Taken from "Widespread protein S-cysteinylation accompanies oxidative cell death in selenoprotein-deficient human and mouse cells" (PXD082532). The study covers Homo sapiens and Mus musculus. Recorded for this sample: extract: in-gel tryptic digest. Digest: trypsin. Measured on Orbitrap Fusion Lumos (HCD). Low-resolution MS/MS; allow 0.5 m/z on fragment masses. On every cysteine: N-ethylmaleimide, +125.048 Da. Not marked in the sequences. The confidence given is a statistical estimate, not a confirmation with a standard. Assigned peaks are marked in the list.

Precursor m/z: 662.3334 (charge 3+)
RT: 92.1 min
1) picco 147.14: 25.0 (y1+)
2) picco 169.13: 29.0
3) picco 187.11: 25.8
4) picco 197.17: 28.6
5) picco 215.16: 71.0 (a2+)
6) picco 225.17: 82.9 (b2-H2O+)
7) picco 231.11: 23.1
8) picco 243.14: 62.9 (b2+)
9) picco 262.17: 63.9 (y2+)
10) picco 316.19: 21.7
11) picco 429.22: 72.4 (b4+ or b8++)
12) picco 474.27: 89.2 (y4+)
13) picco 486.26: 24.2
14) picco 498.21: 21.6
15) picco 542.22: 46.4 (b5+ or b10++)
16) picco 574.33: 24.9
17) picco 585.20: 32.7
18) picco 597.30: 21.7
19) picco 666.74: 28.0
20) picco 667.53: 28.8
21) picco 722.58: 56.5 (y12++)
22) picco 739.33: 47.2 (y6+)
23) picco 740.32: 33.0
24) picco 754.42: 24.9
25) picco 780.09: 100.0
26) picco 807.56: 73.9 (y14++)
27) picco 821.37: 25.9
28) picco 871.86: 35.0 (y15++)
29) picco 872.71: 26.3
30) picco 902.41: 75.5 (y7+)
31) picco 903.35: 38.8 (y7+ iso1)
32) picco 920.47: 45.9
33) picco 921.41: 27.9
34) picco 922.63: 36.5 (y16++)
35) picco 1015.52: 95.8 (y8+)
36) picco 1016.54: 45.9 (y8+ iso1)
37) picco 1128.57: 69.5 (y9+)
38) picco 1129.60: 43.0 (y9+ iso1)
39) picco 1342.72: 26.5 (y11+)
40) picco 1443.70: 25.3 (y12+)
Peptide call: [Acetyl]-VTEGLTDVILYHQPDDK, very likely
PTMs: acetylation on the N-terminus
Calculated monoisotopic mass: 1983.9789 Da
Precursor mass error: -0.3 ppm
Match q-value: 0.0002